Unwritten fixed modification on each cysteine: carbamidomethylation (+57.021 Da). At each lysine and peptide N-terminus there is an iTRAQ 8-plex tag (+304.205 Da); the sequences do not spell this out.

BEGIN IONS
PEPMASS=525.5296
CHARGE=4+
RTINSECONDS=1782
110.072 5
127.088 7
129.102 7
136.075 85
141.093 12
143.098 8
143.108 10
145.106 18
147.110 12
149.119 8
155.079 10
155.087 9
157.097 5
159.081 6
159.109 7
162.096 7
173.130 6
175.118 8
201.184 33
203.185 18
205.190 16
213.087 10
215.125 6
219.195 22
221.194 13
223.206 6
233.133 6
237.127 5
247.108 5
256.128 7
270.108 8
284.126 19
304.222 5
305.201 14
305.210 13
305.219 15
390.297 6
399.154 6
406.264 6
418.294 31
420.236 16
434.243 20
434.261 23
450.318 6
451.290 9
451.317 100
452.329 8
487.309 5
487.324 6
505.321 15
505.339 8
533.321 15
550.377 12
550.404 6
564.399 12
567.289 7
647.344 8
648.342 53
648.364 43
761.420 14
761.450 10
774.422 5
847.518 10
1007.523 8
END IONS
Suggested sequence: ISPDGEEGYPGELK
ID confidence: fairly confident
Mods: only the fixed ones
Formula: C79[13C]14H147N21[15N]2O31
Mass error: -7.2 ppm
Explained intensity: 32%
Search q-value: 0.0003
Taxon: Felis catus
Order not shown by the fragments: P3-G5, E6-Y9, P10-E12
Ion assignments:
451.317 y1
136.075 imm(Y)
418.294 b1
505.321 b2
305.210 tag ion
564.399 y2
847.518 y5
270.108 internal-PDG
390.297 a1
487.324 b2-H2O
774.422 b5

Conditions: The sample under study is from Felis catus. The sample: time: 7 days post-infection. Protein cleavage by trypsin. The instrument in this experiment was TripleTOF 5600.